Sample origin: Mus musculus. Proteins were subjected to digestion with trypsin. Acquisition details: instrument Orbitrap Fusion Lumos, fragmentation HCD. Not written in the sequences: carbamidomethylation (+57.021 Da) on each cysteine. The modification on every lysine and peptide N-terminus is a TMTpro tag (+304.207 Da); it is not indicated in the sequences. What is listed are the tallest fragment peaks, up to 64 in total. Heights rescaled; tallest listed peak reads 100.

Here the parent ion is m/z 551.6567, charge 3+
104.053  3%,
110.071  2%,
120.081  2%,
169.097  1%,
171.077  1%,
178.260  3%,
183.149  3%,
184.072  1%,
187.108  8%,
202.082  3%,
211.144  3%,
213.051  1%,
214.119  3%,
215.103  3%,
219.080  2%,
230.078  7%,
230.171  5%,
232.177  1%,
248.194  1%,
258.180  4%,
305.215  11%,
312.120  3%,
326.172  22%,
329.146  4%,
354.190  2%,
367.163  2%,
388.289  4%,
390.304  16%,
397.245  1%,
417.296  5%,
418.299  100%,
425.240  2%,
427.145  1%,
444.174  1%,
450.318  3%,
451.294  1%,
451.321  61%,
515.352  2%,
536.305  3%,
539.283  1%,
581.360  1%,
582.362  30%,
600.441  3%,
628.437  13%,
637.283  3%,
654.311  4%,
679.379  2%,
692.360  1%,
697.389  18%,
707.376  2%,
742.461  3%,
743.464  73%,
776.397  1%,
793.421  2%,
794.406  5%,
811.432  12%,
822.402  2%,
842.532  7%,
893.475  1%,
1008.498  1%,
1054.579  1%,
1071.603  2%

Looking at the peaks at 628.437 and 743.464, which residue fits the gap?
Observed difference: 115.027. Matching residue: aspartate (D). Residue mass: 115.027.

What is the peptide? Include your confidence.
IPLDVNDMK, high, 99%

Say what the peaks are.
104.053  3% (immonium M),
110.071  2% (unknown),
120.081  2% (unknown),
169.097  1% (unknown),
171.077  1% (unknown),
178.260  3% (unknown),
183.149  3% (PL-CO internal),
184.072  1% (unknown),
187.108  8% (DV-CO internal),
202.082  3% (ND-CO internal),
211.144  3% (PL internal),
213.051  1% (unknown),
214.119  3% (VN internal),
215.103  3% (DV internal),
219.080  2% (unknown),
230.078  7% (ND internal),
230.171  5% (unknown),
232.177  1% (unknown),
248.194  1% (unknown),
258.180  4% (unknown),
305.215  11% (cleaved tag),
312.120  3% (unknown),
326.172  22% (PLD internal),
329.146  4% (DVN internal),
354.190  2% (unknown),
367.163  2% (unknown),
388.289  4% (unknown),
390.304  16% (a1),
397.245  1% (unknown),
417.296  5% (unknown),
418.299  100% (b1),
425.240  2% (PLDV internal),
427.145  1% (unknown),
444.174  1% (DVND internal),
450.318  3% (unknown),
451.294  1% (unknown),
451.321  61% (y1),
515.352  2% (b2),
536.305  3% (unknown),
539.283  1% (PLDVN internal),
581.360  1% (unknown),
582.362  30% (y2),
600.441  3% (a3),
628.437  13% (b3),
637.283  3% (unknown),
654.311  4% (PLDVND internal),
679.379  2% (y3-H2O),
692.360  1% (unknown),
697.389  18% (y3),
707.376  2% (unknown),
742.461  3% (unknown),
743.464  73% (b4),
776.397  1% (unknown),
793.421  2% (y4-H2O),
794.406  5% (y4-NH3),
811.432  12% (y4),
822.402  2% (unknown),
842.532  7% (b5),
893.475  1% (y5-NH3),
1008.498  1% (y6-NH3),
1054.579  1% (b7-NH3),
1071.603  2% (b7)

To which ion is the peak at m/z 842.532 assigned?
It is b5 at m/z 842.532: the first 5 residues (IPLDV), charge 1+.

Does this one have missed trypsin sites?
None were missed.

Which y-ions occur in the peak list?
y1, y2, y3 and y4.

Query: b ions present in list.
b1, b2, b3, b4, b5 and b7.